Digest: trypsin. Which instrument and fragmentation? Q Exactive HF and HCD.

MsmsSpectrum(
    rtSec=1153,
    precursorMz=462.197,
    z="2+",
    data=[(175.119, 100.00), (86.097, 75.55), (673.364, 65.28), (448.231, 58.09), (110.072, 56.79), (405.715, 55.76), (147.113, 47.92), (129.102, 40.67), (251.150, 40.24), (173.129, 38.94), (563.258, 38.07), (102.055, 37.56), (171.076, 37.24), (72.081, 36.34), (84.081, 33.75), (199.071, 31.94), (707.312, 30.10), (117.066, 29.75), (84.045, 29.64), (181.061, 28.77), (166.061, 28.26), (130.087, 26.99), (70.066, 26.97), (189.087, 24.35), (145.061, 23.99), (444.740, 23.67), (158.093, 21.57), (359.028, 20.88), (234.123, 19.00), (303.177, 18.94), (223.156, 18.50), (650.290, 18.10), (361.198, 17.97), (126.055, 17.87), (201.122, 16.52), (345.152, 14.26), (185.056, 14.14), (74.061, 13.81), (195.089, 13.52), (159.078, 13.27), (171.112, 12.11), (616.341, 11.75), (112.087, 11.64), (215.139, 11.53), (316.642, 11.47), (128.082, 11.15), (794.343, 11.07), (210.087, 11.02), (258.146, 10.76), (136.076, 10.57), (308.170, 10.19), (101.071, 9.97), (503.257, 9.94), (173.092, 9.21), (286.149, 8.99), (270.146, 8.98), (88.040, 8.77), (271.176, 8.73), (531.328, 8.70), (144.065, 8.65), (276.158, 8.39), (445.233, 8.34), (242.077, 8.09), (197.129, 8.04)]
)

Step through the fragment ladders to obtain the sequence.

Given a precursor m/z of 462.197 and a charge of 2+, the neutral mass equals 922.379 Da.

Series: y; read from: C-terminus; start: water plus a proton (19.018):
y1 175.119: +156.101 = R
y2 361.198: +186.079 = W
y3 448.231: +87.033 = S
y4 563.258: +115.027 = D
y5 650.290: +87.032 = S
y6 707.312: +57.022 = G
y7 794.343: +87.031 = S
Interval from the last y ion to the full peptide (MH+): 129.04 = E

The assignment is ESGSDSWR, and calculation gives its mass as 922.378 Da.

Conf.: 0.99
Interpreted peaks:
| m/z | ion |
|---|---|
| 175.119 | y1 |
| 448.231 | y3 |
| 563.258 | y4 |
| 102.055 | a1 |
| 199.071 | b2-18 |
| 707.312 | y6 |
| 84.045 | imm. E-18 |
| 189.087 | a2 |
| 158.093 | y1-17 |
| 650.290 | y5 |
| 361.198 | y2 |
| 345.152 | y6-18^2+ |
| 112.087 | imm. R-17 |
| 316.642 | y5-18^2+ |
| 794.343 | y7 |
| 88.040 | imm. D |